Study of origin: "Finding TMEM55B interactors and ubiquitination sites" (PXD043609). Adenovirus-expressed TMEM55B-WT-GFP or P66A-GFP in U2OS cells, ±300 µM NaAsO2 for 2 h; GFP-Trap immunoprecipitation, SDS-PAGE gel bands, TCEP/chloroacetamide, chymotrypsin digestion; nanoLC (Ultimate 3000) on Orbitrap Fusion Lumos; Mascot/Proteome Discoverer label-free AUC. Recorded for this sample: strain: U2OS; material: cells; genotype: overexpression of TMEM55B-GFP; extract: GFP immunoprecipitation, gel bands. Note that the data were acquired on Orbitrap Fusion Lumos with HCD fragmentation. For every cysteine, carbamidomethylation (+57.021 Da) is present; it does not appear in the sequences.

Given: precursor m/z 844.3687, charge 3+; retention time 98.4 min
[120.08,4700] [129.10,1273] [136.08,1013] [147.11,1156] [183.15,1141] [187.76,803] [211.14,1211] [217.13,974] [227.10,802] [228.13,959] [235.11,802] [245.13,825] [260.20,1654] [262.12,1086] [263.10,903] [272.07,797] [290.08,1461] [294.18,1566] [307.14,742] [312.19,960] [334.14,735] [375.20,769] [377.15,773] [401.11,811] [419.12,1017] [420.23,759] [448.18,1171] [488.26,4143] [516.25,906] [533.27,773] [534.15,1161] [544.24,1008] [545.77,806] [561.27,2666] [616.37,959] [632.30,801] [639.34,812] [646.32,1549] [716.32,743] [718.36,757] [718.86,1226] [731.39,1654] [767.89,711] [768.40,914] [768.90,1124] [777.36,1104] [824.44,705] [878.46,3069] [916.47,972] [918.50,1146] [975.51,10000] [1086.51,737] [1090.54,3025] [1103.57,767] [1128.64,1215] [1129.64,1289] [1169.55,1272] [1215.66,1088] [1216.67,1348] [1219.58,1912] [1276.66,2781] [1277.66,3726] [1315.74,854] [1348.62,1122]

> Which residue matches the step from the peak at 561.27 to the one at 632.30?
The spacing of 71.03 matches alanine (A), whose residue mass is 71.04.

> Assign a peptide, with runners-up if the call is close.
ADFNLADFECEEDPFDNLELK
Reliability: confident, 99%

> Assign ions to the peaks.
imm. F: 120.08
y1-H2O+: 129.10
y1+: 147.11
int. PF-CO: 217.13
int. NL: 228.13
int. DF-CO: 235.11
int. PF: 245.13
y2+: 260.20
int. FN: 262.12
int. DF: 263.10
int. EC-H2O: 272.07
int. EC: 290.08
b3+: 334.14
int. FNL: 375.20
int. DFN: 377.15
int. ECE-H2O: 401.11
int. ECE: 419.12
b4+: 448.18
y8++: 488.26
a5+: 533.27
int. CEED: 534.15
b5-NH3+: 544.24
y9++: 545.77
b5+: 561.27
y5+: 616.37
b6+: 632.30
int. PFDNLE: 716.32
y6+: 731.39
y7+: 878.46
y8+: 975.51
y9+: 1090.54
y10+: 1219.58
y11+: 1348.62

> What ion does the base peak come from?
The annotation at m/z 975.51 is y8+, which stands for the last 8 residues (PFDNLELK), charge 1+.